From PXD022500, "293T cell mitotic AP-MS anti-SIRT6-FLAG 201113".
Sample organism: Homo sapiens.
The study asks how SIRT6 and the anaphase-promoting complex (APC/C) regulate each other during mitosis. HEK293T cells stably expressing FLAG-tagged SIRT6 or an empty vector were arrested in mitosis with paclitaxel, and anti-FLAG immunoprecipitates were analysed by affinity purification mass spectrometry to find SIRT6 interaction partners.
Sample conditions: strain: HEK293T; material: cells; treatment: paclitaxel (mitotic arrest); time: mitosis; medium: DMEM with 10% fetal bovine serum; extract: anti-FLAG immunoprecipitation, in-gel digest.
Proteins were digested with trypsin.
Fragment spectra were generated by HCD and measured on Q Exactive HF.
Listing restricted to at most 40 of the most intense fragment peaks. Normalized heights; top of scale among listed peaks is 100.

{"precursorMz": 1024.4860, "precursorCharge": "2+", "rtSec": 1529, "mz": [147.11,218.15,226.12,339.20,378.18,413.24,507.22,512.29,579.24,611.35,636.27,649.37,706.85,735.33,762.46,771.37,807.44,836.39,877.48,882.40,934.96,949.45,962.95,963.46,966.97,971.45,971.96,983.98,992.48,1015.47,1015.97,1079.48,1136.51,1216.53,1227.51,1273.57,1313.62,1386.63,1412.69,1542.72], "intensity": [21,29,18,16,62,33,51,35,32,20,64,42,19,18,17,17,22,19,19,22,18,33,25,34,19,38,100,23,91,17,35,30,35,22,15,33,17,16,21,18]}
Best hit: DKLAELHGNM[+57.0215]FVEEC[+57.0215]AK
Certainty: favoured, 65%
Lower-ranked matches: none in contention
Peak labels:
ion	m/z
y5	636.27
y3	378.18
y4	507.22
precursor-NH3++	1015.97
y2	218.15
y7	882.40
b7	807.44
b12	1412.69
y1	147.11
y16++	966.97
b12++	706.85
y6	735.33
b2-H2O	226.12
b13++	771.37
precursor-H2O++	1015.47
b11	1313.62
b3-H2O	339.20